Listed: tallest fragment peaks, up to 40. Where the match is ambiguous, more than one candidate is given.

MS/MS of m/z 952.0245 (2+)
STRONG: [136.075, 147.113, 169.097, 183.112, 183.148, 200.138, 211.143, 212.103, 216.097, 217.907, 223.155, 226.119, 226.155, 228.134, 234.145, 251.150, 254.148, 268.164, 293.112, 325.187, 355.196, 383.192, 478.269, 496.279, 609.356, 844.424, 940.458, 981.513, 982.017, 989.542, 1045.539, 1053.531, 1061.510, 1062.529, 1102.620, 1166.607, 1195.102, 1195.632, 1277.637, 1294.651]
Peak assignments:
mz,ion
147.113,y1
234.145,y2
268.164,GPL internal
355.196,a4
383.192,b4
478.269,b5-H2O
496.279,b5
609.356,b6
940.458,y8
989.542,y9-CH4SO
1053.531,y9
1102.620,y10-CH4SO
1166.607,y10
1277.637,y11-NH3
Peptide call: IDGPLLQILFM(ox)NNAISK - confident
Modified residues: oxidation on M11
Error: +3.1 ppm
Matched intensity: 39%
Backbone bonds with an ion: 8 of 16
Protein match: Zinc finger CCHC domain-containing protein 8 (Zcchc8, Q9CYA6)
Order taken from the database: I1-P4, F10-I15

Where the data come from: The sample comes from Mus musculus. Conditions of this sample: strain: NRAS-mutated mouse melanoma cells; material: cultured melanoma cells; medium: HAM F-12 with 10% fetal bovine serum; extract: anti-ARAF immunoprecipitation, on-bead tryptic digest. Digest: trypsin. Spectra were acquired by HCD fragmentation; the instrument was Q Exactive HF-X.